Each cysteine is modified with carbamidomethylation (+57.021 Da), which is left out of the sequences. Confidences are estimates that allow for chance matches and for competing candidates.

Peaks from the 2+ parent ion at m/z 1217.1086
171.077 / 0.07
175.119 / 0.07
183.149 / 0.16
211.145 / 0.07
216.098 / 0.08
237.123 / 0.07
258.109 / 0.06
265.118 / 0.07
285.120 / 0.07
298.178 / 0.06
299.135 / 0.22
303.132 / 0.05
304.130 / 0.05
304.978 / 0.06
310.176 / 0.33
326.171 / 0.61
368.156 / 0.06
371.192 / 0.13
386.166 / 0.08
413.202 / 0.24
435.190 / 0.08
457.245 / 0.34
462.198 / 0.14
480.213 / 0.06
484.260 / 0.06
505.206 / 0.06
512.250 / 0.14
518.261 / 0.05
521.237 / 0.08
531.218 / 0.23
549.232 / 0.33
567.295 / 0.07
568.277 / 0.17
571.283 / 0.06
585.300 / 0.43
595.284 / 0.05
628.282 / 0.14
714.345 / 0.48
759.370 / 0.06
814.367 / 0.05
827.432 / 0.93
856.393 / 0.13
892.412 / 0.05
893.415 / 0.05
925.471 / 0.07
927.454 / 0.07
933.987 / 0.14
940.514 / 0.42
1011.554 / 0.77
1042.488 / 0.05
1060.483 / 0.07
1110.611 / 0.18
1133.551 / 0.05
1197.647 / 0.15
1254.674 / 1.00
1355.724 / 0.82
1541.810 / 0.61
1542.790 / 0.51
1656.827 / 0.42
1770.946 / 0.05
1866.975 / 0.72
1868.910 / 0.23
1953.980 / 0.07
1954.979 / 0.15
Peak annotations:
310.176: y(2) +YK
457.245: y(3) +F
585.300: y(4) +Q
714.345: y(5) +E
827.432: y(6) +L
940.514: y(7) +I
1011.554: y(8) +A
1110.611: y(9) +V
1197.647: y(10) +S
1254.674: y(11) +G
1355.724: y(12) +T
1541.810: y(13) +W
1656.827: y(14) +D
1866.975: y(16) +PL
933.987: y(16)++
1953.980: y(17) +S
265.118: b(2) +YT
480.213: b(5) +GGT
892.412: b(9)
567.295: y(4)-H2O
568.277: y(4)-NH3
925.471: y(16)-NH3++
304.130: b(3)-H2O
462.198: b(5)-H2O
549.232: b(6)-H2O
759.370: b(8)-H2O
1060.483: b(10)-H2O
237.123: a(2)
183.149: internal PL-CO
211.145: internal PL
216.098: internal TGG
258.109: internal EQ
298.178: internal SPL
303.132: internal GGTS
326.171: internal PLD
371.192: internal LEQ
413.202: internal SPLD
512.250: internal PLDW
518.261: internal LEQF
893.415: b(9) isotope
1954.979: y(17) isotope
Proposed peptide: YTGGTSPLDWTGSVAILEQFYK (firm, 99%)
Monoisotopic mass: 2432.1900 Da
Precursor error: +5.2 ppm
Backbone bonds with an ion: 16 of 21
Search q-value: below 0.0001
Order not fixed by the main ion series: Y1-T2, G3-T5, P7-L8, Y21-K22

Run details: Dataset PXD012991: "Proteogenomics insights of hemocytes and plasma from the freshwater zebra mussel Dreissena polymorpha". Biological source: Dreissena polymorpha. The proteins were cleaved with trypsin. Measured on Q Exactive.